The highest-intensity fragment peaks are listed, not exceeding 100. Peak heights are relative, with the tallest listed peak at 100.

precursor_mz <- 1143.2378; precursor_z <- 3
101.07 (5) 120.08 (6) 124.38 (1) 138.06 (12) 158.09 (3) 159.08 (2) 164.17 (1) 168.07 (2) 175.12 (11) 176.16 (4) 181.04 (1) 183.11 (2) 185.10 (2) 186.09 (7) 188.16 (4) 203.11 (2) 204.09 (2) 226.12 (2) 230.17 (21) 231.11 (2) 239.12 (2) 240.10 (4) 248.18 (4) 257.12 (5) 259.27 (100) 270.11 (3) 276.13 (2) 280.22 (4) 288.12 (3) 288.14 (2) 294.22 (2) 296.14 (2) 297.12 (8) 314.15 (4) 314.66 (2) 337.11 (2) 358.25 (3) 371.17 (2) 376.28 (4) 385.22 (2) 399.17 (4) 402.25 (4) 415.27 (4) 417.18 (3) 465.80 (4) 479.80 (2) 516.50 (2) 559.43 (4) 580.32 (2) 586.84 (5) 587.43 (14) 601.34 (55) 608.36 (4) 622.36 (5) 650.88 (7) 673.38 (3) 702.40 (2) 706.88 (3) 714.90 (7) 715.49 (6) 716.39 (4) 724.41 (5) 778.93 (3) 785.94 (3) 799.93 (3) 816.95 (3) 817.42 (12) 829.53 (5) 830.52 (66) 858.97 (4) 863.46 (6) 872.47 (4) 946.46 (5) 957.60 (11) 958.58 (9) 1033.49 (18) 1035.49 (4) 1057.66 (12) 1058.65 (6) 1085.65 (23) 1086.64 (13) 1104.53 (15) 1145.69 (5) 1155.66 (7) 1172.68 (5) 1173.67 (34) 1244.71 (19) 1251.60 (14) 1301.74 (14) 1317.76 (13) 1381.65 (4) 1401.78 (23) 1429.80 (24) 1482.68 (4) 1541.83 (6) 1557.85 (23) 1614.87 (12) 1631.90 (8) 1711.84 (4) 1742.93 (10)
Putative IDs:
1) (tmt)-K(tmt)QNQQSAGQQ(deam)GQFGTEFASETDAQQVR, probability 0.50
2) (tmt)-K(tmt)QNQQSAGQ(deam)QGQFGTEFASETDAQQVR, probability 0.20
3) (tmt)-K(tmt)QNQQSAGQQGQFGTEFASETDAQQVR selected as M+1, probability 0.15
4) (tmt)-K(tmt)QNQQSAGQQGQ(deam)FGTEFASETDAQQVR, probability 0.10
Protein's organism: Bacillus subtilis
Precursor neutral mass: 3426.692 Da
Peak assignments under the best match: 175.12 is y1 | 402.25 is y3 | 601.34 is y5 | 817.42 is y7 | 946.46 is y8 | 1033.49 is y9 | 1104.53 is y10 | 1251.60 is y11 | 587.43 is b1 | 294.22 is b1^2+ | 715.49 is b2 | 358.25 is b2^2+ | 829.53 is b3 | 415.27 is b3^2+ | 957.60 is b4 | 1085.65 is b5 | 1172.68 is b6 | 586.84 is b6^2+ | 622.36 is b7^2+ | 650.88 is b8^2+ | 714.90 is b9^2+ | 1557.85 is b10 | 1614.87 is b11 | 1742.93 is b12 | 158.09 is y1-NH3 | 385.22 is y3-NH3 | 1155.66 is b6-NH3 | 863.46 is b12-NH3^2+ | 559.43 is a1 | 1057.66 is a5 | 257.12 is int AGQ | 270.11 is int GTE-H2O | 288.12 is int GTE | 371.17 is int QNQ | 101.07 is imm. Q | 120.08 is imm. F | 230.17 is tag ion

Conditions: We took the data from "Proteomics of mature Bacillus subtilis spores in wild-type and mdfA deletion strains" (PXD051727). The sample derives from Bacillus subtilis PY79. Conditions of this sample: strain: PY79; material: mature spores; extract: high pH reversed-phase peptide fraction; fraction: 3. The protease here was trypsin. Measured on Orbitrap Fusion.